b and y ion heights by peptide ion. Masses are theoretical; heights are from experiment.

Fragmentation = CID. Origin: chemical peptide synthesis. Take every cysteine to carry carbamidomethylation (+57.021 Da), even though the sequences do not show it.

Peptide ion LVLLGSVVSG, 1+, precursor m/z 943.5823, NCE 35
    (326.244 3%) (b3)
    (439.328 4%) (b4)
    (496.349 9%) (b5)
    (505.262 6%) (y6)
    (583.381 11%) (b6)
    (618.346 14%) (y7)
    (682.450 73%) (b7)
    (731.430 18%) (y8)
    (781.518 100%) (b8)
    (830.498 6%) (y9)
    (868.550 67%) (b9)

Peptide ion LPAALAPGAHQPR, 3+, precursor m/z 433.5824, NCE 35
    (211.144 11%) (b2)
    (269.148 3%) (y4^2+)
    (272.172 3%) (y2)
    (282.181 6%) (b3)
    (353.218 8%) (b4)
    (381.704 28%) (y7^2+)
    (400.230 6%) (y3)
    (417.222 28%) (y8^2+)
    (466.302 6%) (b5)
    (473.764 25%) (y9^2+)
    (509.283 28%) (y10^2+)
    (514.288 6%) (b11^2+)
    (537.340 8%) (b6)
    (544.802 100%) (y11^2+)
    (593.328 33%) (y12^2+)
    (762.451 11%) (b9)

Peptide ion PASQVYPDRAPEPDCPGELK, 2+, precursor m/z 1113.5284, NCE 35
    (384.188 4%) (b4)
    (446.261 3%) (y4)
    (483.256 11%) (b5)
    (543.314 13%) (y5)
    (571.263 2%) (y10^2+)
    (591.799 2%) (b11^2+)
    (646.320 11%) (b6)
    (656.320 6%) (b12^2+)
    (684.832 1%) (y12^2+)
    (703.344 64%) (y6)
    (704.846 8%) (b13^2+)
    (742.346 1%) (y13^2+)
    (743.372 2%) (b7)
    (818.371 4%) (y7)
    (842.375 5%) (b15^2+)
    (858.399 14%) (b8)
    (872.404 5%) (y15^2+)
    (915.424 55%) (y8)
    (919.412 2%) (b17^2+)
    (921.938 2%) (y16^2+)
    (983.934 15%) (b18^2+)
    (985.967 5%) (y17^2+)
    (1014.500 16%) (b9)
    (1029.484 8%) (y18^2+)
    (1040.476 23%) (b19^2+)
    (1044.467 2%) (y9)
    (1065.002 8%) (y19^2+)
    (1085.537 22%) (b10)
    (1141.519 16%) (y10)
    (1182.590 1%) (b11)
    (1212.557 10%) (y11)
    (1311.633 82%) (b12)
    (1368.658 36%) (y12)
    (1483.685 1%) (y13)
    (1523.713 100%) (b14)
    (1580.737 42%) (y14)
    (1683.743 11%) (b15)
    (1743.801 11%) (y15)
    (1780.796 2%) (b16)
    (1837.817 2%) (b17)
    (1966.860 4%) (b18)

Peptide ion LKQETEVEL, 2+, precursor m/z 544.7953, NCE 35
    (242.186 8%) (b2)
    (261.145 11%) (y2)
    (300.671 3%) (b5^2+)
    (360.213 10%) (y3)
    (365.193 1%) (b6^2+)
    (370.245 4%) (b3)
    (414.727 30%) (b7^2+)
    (479.248 100%) (b8^2+)
    (488.253 17%) (y8^2+)
    (489.255 11%) (y4)
    (499.287 19%) (b4)
    (590.303 10%) (y5)
    (600.335 12%) (b5)
    (719.346 3%) (y6)
    (729.378 22%) (b6)
    (828.446 57%) (b7)
    (847.404 13%) (y7)
    (957.489 44%) (b8)
    (975.499 3%) (y8)

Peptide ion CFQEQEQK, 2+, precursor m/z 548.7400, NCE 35
    (275.171 17%) (y2)
    (308.106 29%) (b2)
    (395.190 4%) (y6^2+)
    (404.214 21%) (y3)
    (436.165 42%) (b3)
    (468.725 4%) (y7^2+)
    (532.273 52%) (y4)
    (565.208 20%) (b4)
    (661.315 74%) (y5)
    (693.266 13%) (b5)
    (789.374 100%) (y6)
    (822.309 19%) (b6)
    (936.442 6%) (y7)
    (950.367 19%) (b7)

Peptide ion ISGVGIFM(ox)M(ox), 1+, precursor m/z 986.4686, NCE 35
    (313.089 15%) (y2)
    (414.235 4%) (b5)
    (460.157 93%) (y3)
    (527.319 8%) (b6)
    (573.241 9%) (y4)
    (630.263 53%) (y5)
    (674.387 18%) (b7)
    (729.331 22%) (y6)
    (786.352 100%) (y7)
    (821.423 38%) (b8)
    (873.384 14%) (y8)

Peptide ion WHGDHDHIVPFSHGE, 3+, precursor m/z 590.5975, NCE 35
    (205.082 5%) (y2)
    (324.146 28%) (b2)
    (337.151 11%) (y6^2+)
    (342.141 6%) (y3)
    (374.644 4%) (b6^2+)
    (381.167 2%) (b3)
    (386.685 3%) (y7^2+)
    (429.173 11%) (y4)
    (443.227 36%) (y8^2+)
    (496.194 13%) (b4)
    (499.715 62%) (b8^2+)
    (511.756 27%) (y9^2+)
    (549.249 46%) (b9^2+)
    (569.270 42%) (y10^2+)
    (576.241 22%) (y5)
    (597.776 2%) (b10^2+)
    (633.253 5%) (b5)
    (637.799 11%) (y11^2+)
    (671.310 17%) (b11^2+)
    (673.294 100%) (y6)
    (695.313 17%) (y12^2+)
    (714.826 16%) (b12^2+)
    (723.823 85%) (y13^2+)
    (748.280 22%) (b6)
    (772.362 41%) (y7)
    (783.355 56%) (b13^2+)
    (792.353 36%) (y14^2+)
    (811.866 55%) (b14^2+)
    (885.339 16%) (b7)
    (998.423 2%) (b8)
    (1022.505 3%) (y9)
    (1097.491 5%) (b9)

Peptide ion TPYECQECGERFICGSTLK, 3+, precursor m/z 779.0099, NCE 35
    (333.168 2%) (y6^2+)
    (361.245 2%) (y3)
    (362.171 4%) (b3)
    (389.710 1%) (y7^2+)
    (463.244 1%) (y8^2+)
    (491.214 6%) (b4)
    (505.298 2%) (y5)
    (541.295 5%) (y9^2+)
    (605.816 3%) (y10^2+)
    (634.327 9%) (y11^2+)
    (651.244 5%) (b5)
    (665.329 9%) (y6)
    (705.774 9%) (b11^2+)
    (714.342 31%) (y12^2+)
    (835.851 4%) (b13^2+)
    (842.893 13%) (y14^2+)
    (908.345 4%) (b7)
    (915.866 2%) (b14^2+)
    (922.908 81%) (y15^2+)
    (925.481 3%) (y8)
    (944.377 9%) (b15^2+)
    (987.429 76%) (y16^2+)
    (1038.416 4%) (b17^2+)
    (1068.961 100%) (y17^2+)
    (1081.582 2%) (y9)
    (1094.958 4%) (b18^2+)
    (1117.487 8%) (y18^2+)
    (1410.541 3%) (b11)